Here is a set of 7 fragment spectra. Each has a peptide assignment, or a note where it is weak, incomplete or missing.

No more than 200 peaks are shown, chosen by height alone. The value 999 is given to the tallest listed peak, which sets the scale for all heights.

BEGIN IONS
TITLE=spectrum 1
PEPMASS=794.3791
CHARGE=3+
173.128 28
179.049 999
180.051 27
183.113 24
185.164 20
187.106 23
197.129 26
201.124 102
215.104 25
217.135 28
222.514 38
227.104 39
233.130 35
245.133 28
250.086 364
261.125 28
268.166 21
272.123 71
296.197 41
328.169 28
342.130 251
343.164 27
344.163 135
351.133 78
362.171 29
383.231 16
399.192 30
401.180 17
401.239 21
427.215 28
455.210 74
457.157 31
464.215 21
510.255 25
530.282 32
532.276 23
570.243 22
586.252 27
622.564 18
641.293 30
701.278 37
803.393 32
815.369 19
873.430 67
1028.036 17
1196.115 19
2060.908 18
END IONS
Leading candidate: LSLSEPYTVAGVDPEDLMLTAC(+57.02), fairly confident, 90%
Chemical formula: C103H165N23O37S2
Intensity explained: 85%
From protein: Plasma membrane ATPase (SMACR_02399, A0A8S8ZI81)
Protein positions: 390-411
Protein's organism: Sordaria macrospora
Order taken from the database: L1-S2, L3-S4, P6-M18
Ions assigned: 179.049 [y1+ +C(+57.02)]; 250.086 [y2+ +A]; 351.133 [y3+ +T]; 464.215 [y4+ +L]; 201.124 [b2+ +LS]; 401.239 [b4+ +LS]; 530.282 [b5+ +E]; 183.113 [b2-H2O+]; 296.197 [b3-H2O+]; 383.231 [b4-H2O+]; 873.430 [b8-H2O+]; 173.128 [a2+]; 187.106 [VD-CO internal]; 215.104 [VD internal]; 217.135 [LM-CO internal]; 227.104 [EP internal]; 233.130 [PY-CO internal]; 245.133 [LM internal]; 261.125 [PY internal]; 272.123 [GVD internal]; 342.130 [DPE internal]; 344.163 [PYT-H2O internal]; 362.171 [PYT internal]; 455.210 [PEDL internal]; 457.157 [DPED internal]; 532.276 [PYTVA internal]; 586.252 [PEDLM internal]; 180.051 [y1+ 13C]

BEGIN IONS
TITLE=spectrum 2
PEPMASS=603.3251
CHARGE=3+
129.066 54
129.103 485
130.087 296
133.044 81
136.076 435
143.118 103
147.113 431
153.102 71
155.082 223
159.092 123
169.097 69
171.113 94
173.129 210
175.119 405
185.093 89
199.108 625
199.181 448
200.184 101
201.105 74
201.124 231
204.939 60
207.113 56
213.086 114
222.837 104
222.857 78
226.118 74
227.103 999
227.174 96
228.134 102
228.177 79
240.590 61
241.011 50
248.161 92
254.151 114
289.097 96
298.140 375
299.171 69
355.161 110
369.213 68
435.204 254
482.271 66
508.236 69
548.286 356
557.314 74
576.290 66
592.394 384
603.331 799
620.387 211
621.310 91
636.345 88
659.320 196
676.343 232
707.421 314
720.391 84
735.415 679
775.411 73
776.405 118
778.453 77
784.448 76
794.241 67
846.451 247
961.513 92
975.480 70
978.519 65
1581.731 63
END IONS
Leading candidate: DPLRPGVPEAVQLC(+57.02)QK with an M+1 precursor, confident, 99%
Chemical formula: C78H131N23O24S
Intensity explained: 39%
From protein: Calcium-transporting ATPase (SMACR_03383, A0A8S8ZPZ8)
Protein positions: 872-887
Protein's organism: Sordaria macrospora
Order taken from the database: D1-P2, L3-R4, P5-G6, P8-E9, C14-Q15
Ions assigned: 147.113 [y1+ +K]; 435.204 [y3+ +C(+57.02)Q]; 548.286 [y4+ +L]; 676.343 [y5+ +Q]; 775.411 [y6+ +V]; 846.451 [y7+ +A]; 213.086 [b2+ +DP]; 482.271 [b4+ +LR]; 636.345 [b6+ +PG]; 735.415 [b7+ +V]; 961.513 [b9+ +PE]; 129.103 [y1-H2O+]; 130.087 [y1-NH3+]; 659.320 [y5-NH3+]; 185.093 [a2+]; 707.421 [a7+]; 254.151 [PGV internal]; 298.140 [PEA internal]; 299.171 [AVQ internal]; 620.387 [PLRPGV internal]; 133.044 [imm C(cam)]

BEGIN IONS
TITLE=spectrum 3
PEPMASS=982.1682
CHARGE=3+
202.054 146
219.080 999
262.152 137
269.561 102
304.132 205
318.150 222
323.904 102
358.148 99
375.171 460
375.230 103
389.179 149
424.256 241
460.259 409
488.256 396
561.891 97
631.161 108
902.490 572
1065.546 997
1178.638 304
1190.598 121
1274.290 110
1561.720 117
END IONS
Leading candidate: AM(+15.99)VGLPTPAGHQAELNYIYGLVEELSR, fairly confident, 90%
Chemical formula: C131H206N34O41S
Intensity explained: 81%
From protein: Uncharacterized protein (SMACR_05559, A0A8S8ZTV1)
Protein positions: 12-38
Protein's organism: Sordaria macrospora
Order taken from the database: A1-M2, P6-Y17, G20-E24, S26-R27
Ions assigned: 262.152 [y2+ +SR]; 375.230 [y3+ +L]; 902.490 [y8+]; 1065.546 [y9+ +Y]; 1178.638 [y10+ +I]; 219.080 [b2+ +AM(+15.99)]; 318.150 [b3+ +V]; 375.171 [b4+ +G]; 488.256 [b5+ +L]; 424.256 [b5-CH4SO+]; 460.259 [a5+]; 304.132 [M(+15.99)VG internal]

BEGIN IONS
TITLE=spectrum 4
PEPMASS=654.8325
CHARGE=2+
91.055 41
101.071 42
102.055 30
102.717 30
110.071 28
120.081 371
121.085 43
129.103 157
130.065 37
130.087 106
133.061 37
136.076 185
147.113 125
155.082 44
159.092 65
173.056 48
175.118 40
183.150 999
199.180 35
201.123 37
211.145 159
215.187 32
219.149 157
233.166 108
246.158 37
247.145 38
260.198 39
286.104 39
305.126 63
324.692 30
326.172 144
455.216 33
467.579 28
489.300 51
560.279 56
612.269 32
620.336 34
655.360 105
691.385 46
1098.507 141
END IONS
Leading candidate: PIDEYAMTQLK, fairly confident, 90%
Chemical formula: C58H93N13O19S
Intensity explained: 58%
From protein: Histidine kinase/HSP90-like ATPase domain-containing protein (SMACR_04445, A0A8S8ZWW4)
Protein positions: 503-513
Protein's organism: Sordaria macrospora
Order taken from the database: P1-I2, A6-M7, T8-Q9
Ions assigned: 147.113 [y1+ +K]; 260.198 [y2+ +L]; 489.300 [y4+ +TQ]; 691.385 [y6+ +AM]; 1098.507 [y9+ +DEY]; 211.145 [b2+ +PI]; 326.172 [b3+ +D]; 455.216 [b4+ +E]; 129.103 [y1-H2O+]; 130.087 [y1-NH3+]; 183.150 [a2+]; 101.071 [imm Q]; 102.055 [imm E]; 136.076 [imm Y]

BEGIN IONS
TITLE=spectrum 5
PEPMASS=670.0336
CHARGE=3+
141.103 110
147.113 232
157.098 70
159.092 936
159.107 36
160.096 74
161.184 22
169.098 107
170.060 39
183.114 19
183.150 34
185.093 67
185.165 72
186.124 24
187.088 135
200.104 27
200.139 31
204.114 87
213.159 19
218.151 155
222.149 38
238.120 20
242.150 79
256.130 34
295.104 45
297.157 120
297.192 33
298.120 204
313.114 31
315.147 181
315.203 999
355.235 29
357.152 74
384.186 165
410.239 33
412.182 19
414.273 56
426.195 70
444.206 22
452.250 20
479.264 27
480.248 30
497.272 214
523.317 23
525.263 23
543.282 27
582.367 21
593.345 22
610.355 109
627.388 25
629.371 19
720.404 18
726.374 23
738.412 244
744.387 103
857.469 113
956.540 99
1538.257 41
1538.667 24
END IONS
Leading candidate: SPAQILQWQVLS(+27.99)NTVPAK, leaning, 80%; else SPAQILQWQVLSNT(+27.99)VPAK, doubtful, 5%
From protein: Kappa-casein (CSN3, P02668)
Protein positions: 90-107
Protein's organism: Bos taurus
Ions assigned for the leading candidate: 147.113 [y1+ +K]; 218.151 [y2+ +A]; 315.203 [y3+ +P]; 414.273 [y4+ +V]; 629.371 [y6+ +NT]; 744.387 [y7+ +S(+27.99)]; 857.469 [y8+ +L]; 956.540 [y9+ +V]; 185.093 [b2+ +SP]; 256.130 [b3+ +A]; 384.186 [b4+ +Q]; 497.272 [b5+ +I]; 610.355 [b6+ +L]; 738.412 [b7+ +Q]; 200.139 [y2-H2O+]; 297.192 [y3-H2O+]; 726.374 [y7-H2O+]; 238.120 [b3-H2O+]; 479.264 [b5-H2O+]; 480.248 [b5-NH3+]; 720.404 [b7-H2O+]; 157.098 [a2+]; 141.103 [PA-CO internal]; 169.098 [PA internal]; 185.165 [VL-CO internal]; 200.104 [AQ internal]; 213.159 [VL internal]; 242.150 [QI internal]; 297.157 [PAQ internal]; 315.147 [QW internal]; 355.235 [QIL internal]; 410.239 [PAQI internal]; 444.206 [LS(+27.99)NT internal]; 159.092 [imm W]; 160.096 [imm W 13C]

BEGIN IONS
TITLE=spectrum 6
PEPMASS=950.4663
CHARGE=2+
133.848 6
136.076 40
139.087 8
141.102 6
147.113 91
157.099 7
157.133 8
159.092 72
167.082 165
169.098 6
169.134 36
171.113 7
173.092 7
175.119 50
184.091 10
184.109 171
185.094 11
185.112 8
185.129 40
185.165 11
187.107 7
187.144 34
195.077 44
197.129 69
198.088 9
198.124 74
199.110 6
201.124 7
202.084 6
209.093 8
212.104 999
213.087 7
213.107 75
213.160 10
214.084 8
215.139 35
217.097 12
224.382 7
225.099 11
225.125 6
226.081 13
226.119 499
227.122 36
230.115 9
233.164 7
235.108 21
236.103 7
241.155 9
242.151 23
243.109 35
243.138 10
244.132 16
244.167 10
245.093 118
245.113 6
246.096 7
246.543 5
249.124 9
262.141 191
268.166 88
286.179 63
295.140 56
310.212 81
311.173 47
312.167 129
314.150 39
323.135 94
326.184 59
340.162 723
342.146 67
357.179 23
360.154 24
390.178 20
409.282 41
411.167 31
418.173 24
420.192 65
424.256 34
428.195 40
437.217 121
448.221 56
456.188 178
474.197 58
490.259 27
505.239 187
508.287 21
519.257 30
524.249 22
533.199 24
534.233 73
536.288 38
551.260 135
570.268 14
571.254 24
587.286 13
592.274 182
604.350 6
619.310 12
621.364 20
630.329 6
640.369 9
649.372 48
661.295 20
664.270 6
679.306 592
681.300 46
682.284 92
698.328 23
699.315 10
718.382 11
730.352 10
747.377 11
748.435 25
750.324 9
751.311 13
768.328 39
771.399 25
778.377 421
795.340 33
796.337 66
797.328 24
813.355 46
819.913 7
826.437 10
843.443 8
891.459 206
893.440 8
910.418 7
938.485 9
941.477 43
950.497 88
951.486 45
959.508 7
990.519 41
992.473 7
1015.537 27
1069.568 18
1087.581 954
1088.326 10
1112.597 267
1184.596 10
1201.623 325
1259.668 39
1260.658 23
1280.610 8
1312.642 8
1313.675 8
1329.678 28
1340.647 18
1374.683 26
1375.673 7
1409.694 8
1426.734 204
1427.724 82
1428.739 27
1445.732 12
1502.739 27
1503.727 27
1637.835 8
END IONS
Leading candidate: (+27.99)-FSPNPQNPVIVSSGWDK, doubtful, 35%; else FS(+27.99)PNPQNPVIVSSGWDK, doubtful, 30%
Ions assigned for the leading candidate: 147.113 [y1+ +K]; 262.141 [y2+ +D]; 448.221 [y3+ +W]; 505.239 [y4+ +G]; 592.274 [y5+ +S]; 679.306 [y6+ +S]; 778.377 [y7+ +V]; 891.459 [y8+ +I]; 990.519 [y9+ +V]; 1087.581 [y10+ +P]; 1201.623 [y11+ +N]; 1329.678 [y12+ +Q]; 1426.734 [y13+ +P]; 1637.835 [y15+ +PN]; 360.154 [b3+ +(+27.99)-FSP]; 474.197 [b4+ +N]; 571.254 [b5+ +P]; 699.315 [b6+ +Q]; 813.355 [b7+ +N]; 910.418 [b8+ +P]; 244.132 [y2-H2O+]; 245.113 [y2-NH3+]; 661.295 [y6-H2O+]; 1069.568 [y10-H2O+]; 1184.596 [y11-NH3+]; 1312.642 [y12-NH3+]; 1409.694 [y13-NH3+]; 245.093 [b2-H2O+]; 342.146 [b3-H2O+]; 456.188 [b4-H2O+]; 681.300 [b6-H2O+]; 682.284 [b6-NH3+]; 795.340 [b7-H2O+]; 796.337 [b7-NH3+]; 235.108 [a2+]; 157.099 [SP-CO internal]; 167.082 [SP-H2O internal]; 169.098 [VS-H2O internal]; 169.134 [PV-CO internal]; 184.109 [PN-CO internal]; 185.094 [SP internal]; 185.165 [VI-CO internal]; 187.107 [VS internal]; 197.129 [PV internal]; 198.124 [PQ-CO internal]; 212.104 [PN internal]; 213.160 [VI internal]; 226.119 [PQ internal]; 243.109 [QN internal]; 310.212 [PVI internal]; 311.173 [NPV internal]; 340.162 [NPQ internal]; 409.282 [PVIV internal]; 418.173 [SSGW internal]; 424.256 [NPVI internal]; 437.217 [PNPQ internal]; 536.288 [PQNPV internal]; 551.260 [PNPQN internal]; 649.372 [PQNPVI internal]; 159.092 [imm W]; 185.112 [PN-CO internal 13C]; 213.107 [PN internal 13C]; 227.122 [PQ internal 13C]; 246.096 [b2-H2O+ 13C]

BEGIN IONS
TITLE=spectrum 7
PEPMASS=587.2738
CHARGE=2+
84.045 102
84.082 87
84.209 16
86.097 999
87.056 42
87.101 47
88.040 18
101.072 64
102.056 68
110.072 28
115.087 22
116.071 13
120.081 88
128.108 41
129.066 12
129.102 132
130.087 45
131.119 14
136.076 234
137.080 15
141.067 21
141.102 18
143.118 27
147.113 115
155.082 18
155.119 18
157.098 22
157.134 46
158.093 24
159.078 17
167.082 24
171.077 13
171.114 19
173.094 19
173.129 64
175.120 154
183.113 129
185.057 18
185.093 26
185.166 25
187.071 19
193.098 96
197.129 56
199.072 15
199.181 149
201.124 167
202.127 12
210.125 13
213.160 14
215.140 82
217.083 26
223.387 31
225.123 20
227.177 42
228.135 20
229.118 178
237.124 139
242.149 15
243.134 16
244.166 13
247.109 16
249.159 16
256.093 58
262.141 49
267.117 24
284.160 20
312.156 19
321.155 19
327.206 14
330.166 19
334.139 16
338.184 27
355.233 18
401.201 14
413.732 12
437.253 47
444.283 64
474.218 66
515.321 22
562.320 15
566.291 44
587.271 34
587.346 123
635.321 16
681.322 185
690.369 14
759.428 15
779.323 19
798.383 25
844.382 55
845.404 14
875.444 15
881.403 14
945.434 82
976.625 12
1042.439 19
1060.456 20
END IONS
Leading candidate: LDTYS(+27.99)EVYR, fairly confident, 90%
Chemical formula: C52H76N12O19
Intensity explained: 49%
From protein: 40S ribosomal protein S7 (SMACR_06672, A0A8S8ZP33)
Protein positions: 176-184
Protein's organism: Sordaria macrospora
Order taken from the database: none
Ions assigned: 175.120 [y1+ +R]; 338.184 [y2+ +Y]; 437.253 [y3+ +V]; 566.291 [y4+ +E]; 681.322 [y5+ +S(+27.99)]; 844.382 [y6+ +Y]; 945.434 [y7+ +T]; 1060.456 [y8+ +D]; 229.118 [b2+ +LD]; 330.166 [b3+ +T]; 158.093 [y1-NH3+]; 321.155 [y2-NH3+]; 1042.439 [y8-H2O+]; 312.156 [b3-H2O+]; 201.124 [a2+]; 199.072 [DT-H2O internal]; 217.083 [DT internal]; 84.045 [imm E-H2O]; 86.097 [imm L/I]; 88.040 [imm D]; 102.056 [imm E]; 136.076 [imm Y]; 87.101 [imm L/I 13C]; 137.080 [imm Y 13C]; 202.127 [a2+ 13C]

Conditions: The sample was taken from Sordaria macrospora. The enzyme used for digestion was trypsin. The mass spectrometer was Q Exactive HF. Note that fragments of known charge are reported as if singly charged.